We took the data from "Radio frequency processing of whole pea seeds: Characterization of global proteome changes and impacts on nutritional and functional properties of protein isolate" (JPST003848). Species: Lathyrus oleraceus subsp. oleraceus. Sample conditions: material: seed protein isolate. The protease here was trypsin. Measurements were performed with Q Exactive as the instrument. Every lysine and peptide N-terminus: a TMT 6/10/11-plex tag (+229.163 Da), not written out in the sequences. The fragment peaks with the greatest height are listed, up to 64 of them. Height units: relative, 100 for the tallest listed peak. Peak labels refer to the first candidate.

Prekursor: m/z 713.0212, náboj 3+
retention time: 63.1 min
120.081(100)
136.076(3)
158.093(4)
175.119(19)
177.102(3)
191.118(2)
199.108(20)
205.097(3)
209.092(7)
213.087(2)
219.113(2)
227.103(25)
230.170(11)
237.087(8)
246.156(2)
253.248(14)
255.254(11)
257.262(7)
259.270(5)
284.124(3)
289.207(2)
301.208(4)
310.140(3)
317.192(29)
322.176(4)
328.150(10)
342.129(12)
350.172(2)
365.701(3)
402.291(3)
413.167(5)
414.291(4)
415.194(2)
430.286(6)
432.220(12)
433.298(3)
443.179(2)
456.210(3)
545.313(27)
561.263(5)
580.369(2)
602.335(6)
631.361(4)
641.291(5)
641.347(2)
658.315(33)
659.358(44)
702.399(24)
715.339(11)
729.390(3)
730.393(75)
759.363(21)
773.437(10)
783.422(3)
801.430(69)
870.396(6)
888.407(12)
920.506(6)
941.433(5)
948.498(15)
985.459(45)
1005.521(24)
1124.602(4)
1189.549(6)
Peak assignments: {"175.12": "y1", "246.16": "y2", "317.19": "y3", "432.22": "y4", "561.26": "y5", "658.32": "y6", "759.36": "y7", "888.41": "y8", "985.46": "y9", "1189.55": "y11", "430.29": "b2", "545.31": "b3", "602.34": "b4", "659.36": "b5", "730.39": "b6", "801.43": "b7", "948.50": "b8", "1005.52": "b9", "158.09": "y1-NH3", "415.19": "y4-NH3", "641.29": "y6-NH3", "870.40": "y8-H2O", "641.35": "b5-H2O", "783.42": "b7-H2O", "289.21": "a1", "402.29": "a2", "631.36": "a5", "702.40": "a6", "773.44": "a7", "920.51": "a8", "177.10": "internal FG-CO", "191.12": "internal AF-CO", "199.11": "internal TP", "205.10": "internal FG", "209.09": "internal PE-H2O", "219.11": "internal AF", "227.10": "internal PE", "310.14": "internal PET-H2O", "328.15": "internal PET", "342.13": "internal PED", "413.17": "internal PEDA", "443.18": "internal TPED", "120.08": "F immonium", "230.17": "cleaved tag"}
Rank 1: SIDGGAAFGFPETPEDAAR, 99%
Modified residues: only the fixed ones
Molecular formula: C91[13C]4H142N23[15N]O32
Error: +4.3 ppm
Cleavages seen: 17 of 18
Taxon: Pisum sativum